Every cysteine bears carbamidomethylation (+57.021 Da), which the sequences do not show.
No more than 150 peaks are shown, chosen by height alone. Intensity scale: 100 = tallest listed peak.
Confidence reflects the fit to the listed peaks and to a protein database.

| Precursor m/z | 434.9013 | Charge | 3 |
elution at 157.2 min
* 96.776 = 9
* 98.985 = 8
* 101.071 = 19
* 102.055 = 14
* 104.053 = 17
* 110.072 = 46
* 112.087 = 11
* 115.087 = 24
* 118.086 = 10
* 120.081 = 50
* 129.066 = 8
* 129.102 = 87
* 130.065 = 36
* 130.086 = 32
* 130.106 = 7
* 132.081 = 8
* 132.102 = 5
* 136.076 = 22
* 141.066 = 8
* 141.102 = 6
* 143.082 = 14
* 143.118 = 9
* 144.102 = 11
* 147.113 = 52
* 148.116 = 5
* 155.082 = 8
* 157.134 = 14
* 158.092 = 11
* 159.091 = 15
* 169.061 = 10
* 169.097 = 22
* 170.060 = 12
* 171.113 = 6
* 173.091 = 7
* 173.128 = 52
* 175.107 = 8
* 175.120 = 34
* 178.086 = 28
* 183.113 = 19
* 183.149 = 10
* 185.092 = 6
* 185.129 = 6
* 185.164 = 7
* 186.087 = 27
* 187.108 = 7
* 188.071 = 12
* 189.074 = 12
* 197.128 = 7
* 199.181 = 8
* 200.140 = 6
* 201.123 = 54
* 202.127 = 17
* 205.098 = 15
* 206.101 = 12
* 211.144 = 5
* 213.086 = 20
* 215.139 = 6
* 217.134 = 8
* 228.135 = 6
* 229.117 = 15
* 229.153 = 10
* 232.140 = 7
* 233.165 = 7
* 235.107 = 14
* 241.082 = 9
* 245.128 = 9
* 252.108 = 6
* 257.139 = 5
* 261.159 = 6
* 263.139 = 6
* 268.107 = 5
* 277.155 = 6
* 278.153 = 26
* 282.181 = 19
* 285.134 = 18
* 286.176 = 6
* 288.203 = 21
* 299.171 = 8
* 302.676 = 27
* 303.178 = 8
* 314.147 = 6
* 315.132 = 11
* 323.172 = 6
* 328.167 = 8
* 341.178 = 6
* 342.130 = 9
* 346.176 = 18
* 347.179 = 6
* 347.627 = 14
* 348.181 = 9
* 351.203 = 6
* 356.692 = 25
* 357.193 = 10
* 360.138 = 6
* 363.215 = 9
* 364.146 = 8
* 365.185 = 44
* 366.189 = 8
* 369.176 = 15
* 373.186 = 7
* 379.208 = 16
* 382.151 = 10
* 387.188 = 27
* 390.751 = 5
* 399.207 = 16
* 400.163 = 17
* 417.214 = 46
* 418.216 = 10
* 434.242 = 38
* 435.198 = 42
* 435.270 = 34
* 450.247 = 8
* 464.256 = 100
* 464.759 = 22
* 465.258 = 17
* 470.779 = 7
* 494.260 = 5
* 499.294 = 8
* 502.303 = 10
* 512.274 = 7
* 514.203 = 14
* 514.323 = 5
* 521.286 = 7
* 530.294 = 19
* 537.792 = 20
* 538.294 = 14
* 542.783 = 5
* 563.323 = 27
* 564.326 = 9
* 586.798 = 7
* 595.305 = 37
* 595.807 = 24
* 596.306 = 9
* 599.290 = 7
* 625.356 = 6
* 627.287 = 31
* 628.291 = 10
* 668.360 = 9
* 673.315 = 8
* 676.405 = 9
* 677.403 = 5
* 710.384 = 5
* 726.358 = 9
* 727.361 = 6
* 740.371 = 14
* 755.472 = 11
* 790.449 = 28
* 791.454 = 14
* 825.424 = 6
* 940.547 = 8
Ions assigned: y1 +K = 147.113, y2 +M = 278.153, y3 +S = 365.185, y4 +V = 464.256, y5 +V = 563.323, y6 +I = 676.405, y7 +N = 790.449, y9^2+ +FH = 537.792, y10^2+ +D = 595.305, b2 +LD = 229.117, b5 +FHN = 627.287, b5^2+ = 314.147, b6 +I = 740.371, y1-H2O = 129.102, y1-NH3 = 130.086, y10-NH3^2+ = 586.798, a2 = 201.123, a5 = 599.290, internal-VVS = 286.176, internal-DFH = 400.163, internal-VVSM = 417.214, internal-DFHN = 514.203, immonium M = 104.053, immonium H = 110.072, immonium F = 120.081, y1-H2O isotope = 130.106, y1 isotope = 148.116, a2 isotope = 202.127, y3 isotope = 366.189, internal-VVSM isotope = 418.216, y4 isotope = 465.258, y9^2+ isotope = 538.294, y5 isotope = 564.326, y10^2+ isotope = 595.807, y10^2+ 2nd isotope = 596.306, b5 isotope = 628.291, y6 isotope = 677.403, y7 isotope = 791.454
ID: LDFHNIVVSMK
Reliability: 99%
Modifications: none
Backbone bonds with an ion: 9 of 10

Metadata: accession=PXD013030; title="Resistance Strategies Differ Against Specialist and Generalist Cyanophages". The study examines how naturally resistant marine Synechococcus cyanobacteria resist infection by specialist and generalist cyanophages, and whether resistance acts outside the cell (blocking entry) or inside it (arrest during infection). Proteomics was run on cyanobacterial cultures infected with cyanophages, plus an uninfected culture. Sample conditions: organism: Synechococcus; treatment: cyanophage infection. Protease used: trypsin. Which instrument and fragmentation? Q Exactive and HCD.